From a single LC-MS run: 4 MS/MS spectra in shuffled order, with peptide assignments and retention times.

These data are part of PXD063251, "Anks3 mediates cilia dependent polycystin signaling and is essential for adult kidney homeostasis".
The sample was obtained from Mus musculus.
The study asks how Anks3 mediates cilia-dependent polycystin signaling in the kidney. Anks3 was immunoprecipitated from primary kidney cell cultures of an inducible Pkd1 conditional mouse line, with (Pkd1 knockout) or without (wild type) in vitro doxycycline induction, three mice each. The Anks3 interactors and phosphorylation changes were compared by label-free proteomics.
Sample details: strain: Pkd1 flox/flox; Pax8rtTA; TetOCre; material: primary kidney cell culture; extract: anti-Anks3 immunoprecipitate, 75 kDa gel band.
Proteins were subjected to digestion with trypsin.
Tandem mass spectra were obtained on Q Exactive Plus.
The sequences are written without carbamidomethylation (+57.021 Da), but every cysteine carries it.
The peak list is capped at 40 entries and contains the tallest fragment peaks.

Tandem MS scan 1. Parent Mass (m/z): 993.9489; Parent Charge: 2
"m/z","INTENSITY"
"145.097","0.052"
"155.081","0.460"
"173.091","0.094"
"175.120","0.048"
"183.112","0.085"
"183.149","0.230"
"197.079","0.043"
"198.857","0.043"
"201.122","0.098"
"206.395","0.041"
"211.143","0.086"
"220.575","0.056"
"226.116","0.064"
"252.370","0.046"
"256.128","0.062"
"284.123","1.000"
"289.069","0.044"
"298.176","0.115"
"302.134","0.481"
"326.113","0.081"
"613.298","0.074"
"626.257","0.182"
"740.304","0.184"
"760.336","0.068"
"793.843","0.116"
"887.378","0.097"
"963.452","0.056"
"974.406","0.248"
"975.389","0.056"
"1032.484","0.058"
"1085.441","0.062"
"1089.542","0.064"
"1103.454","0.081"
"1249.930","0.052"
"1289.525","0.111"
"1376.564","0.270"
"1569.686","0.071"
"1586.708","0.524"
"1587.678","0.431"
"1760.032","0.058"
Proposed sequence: ATEVPLSWESFNKGDCF [99%]
Annotated peaks:
a2: 145.097
b2-H2O: 155.081
b2: 173.091
LS-H2O internal: 183.112
PL-CO internal: 183.149
LS internal: 201.122
PL internal: 211.143
b3-H2O: 284.123
PLS internal: 298.176
b3: 302.134
y2: 326.113
PLSWE internal: 613.298
y5: 626.257
y6: 740.304
y13(2+): 793.843
y7: 887.378
y8: 974.406
y9-H2O: 1085.441
y9: 1103.454
y10: 1289.525
y11: 1376.564
y13-NH3: 1569.686
y13: 1586.708
tR = 135.2 min

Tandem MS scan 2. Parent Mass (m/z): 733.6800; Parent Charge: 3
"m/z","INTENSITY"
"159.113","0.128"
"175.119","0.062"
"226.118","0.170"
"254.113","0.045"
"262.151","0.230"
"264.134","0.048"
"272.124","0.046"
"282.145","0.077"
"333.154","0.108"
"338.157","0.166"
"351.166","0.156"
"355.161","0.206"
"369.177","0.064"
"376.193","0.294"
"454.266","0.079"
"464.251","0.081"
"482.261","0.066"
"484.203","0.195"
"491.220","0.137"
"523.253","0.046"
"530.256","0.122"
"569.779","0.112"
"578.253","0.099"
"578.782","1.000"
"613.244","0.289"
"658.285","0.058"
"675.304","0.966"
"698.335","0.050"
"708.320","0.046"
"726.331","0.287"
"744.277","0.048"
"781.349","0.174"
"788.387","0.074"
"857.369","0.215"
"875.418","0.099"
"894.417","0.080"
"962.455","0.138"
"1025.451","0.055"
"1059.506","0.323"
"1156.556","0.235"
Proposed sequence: SVPQEEEIMPPSSLPSN[Deamidated]NSR [85%] / SVPQEEEIMPPSSLPSNN[Deamidated]SR [10%]
The site of the modification is ambiguous.
Annotated peaks under the best match:
a2: 159.113
y1: 175.119
PQ internal: 226.118
PSS-H2O internal: 254.113
y2: 262.151
PPS-H2O internal: 264.134
PSS internal: 272.124
PPS internal: 282.145
y6(2+): 338.157
PQE internal: 355.161
PPSS internal: 369.177
y3: 376.193
PPSSL internal: 482.261
PQEE internal: 484.203
y4: 491.220
b5-H2O: 523.253
y10(2+): 530.256
y11-H2O(2+): 569.779
y5: 578.253
y11(2+): 578.782
PQEEE internal: 613.244
y6-NH3: 658.285
y6: 675.304
PQEEEI internal: 726.331
y7: 788.387
y8: 875.418
y16(2+): 894.417
y9: 962.455
b9-H2O: 1025.451
y10: 1059.506
y11: 1156.556
tR = 91.6 min

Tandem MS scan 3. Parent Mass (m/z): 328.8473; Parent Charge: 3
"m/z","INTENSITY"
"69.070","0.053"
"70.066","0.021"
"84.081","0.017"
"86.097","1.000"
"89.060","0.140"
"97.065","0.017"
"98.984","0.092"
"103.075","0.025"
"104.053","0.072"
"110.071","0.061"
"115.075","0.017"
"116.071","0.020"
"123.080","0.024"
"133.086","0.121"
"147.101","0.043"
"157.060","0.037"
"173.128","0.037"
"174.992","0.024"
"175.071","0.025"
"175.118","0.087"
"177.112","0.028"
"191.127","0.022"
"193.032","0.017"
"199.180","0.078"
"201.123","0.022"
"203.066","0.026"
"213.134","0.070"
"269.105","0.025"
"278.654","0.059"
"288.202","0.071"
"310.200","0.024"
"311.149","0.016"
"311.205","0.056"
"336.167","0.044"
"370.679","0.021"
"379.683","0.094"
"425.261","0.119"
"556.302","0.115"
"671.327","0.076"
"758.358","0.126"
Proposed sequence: ILSDMHLR [99%]
Annotated peaks:
L/I immonium: 86.097
M immonium: 104.053
H immonium: 110.071
LS-CO internal: 173.128
SD-CO internal: 175.071
y1: 175.118
a2: 199.180
LS internal: 201.123
SD internal: 203.066
y3(2+): 213.134
MH internal: 269.105
y4(2+): 278.654
y2: 288.202
y5(2+): 336.167
y6-H2O(2+): 370.679
y6(2+): 379.683
y3: 425.261
y4: 556.302
y5: 671.327
y6: 758.358
tR = 61.2 min

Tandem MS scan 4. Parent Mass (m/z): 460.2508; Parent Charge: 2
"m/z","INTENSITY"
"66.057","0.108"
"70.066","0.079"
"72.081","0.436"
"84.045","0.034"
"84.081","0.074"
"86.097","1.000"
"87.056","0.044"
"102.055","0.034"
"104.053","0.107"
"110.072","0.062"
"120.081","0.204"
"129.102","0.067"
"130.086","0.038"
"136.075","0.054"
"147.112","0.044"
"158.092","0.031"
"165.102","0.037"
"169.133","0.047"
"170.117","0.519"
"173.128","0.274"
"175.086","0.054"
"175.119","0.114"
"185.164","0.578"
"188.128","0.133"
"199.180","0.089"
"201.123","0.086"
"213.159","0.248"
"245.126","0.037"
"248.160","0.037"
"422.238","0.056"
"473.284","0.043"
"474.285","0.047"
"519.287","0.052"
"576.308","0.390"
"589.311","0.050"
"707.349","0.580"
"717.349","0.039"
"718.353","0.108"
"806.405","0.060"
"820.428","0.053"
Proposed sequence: VLMGGSLSR [90%]
Annotated peaks:
V immonium: 72.081
L/I immonium: 86.097
M immonium: 104.053
y1-NH3: 158.092
SL-CO internal: 173.128
y1: 175.119
a2: 185.164
SL internal: 201.123
b2: 213.159
y2-NH3: 245.126
y5: 519.287
y6: 576.308
y7: 707.349
y8: 820.428
tR = 56.8 min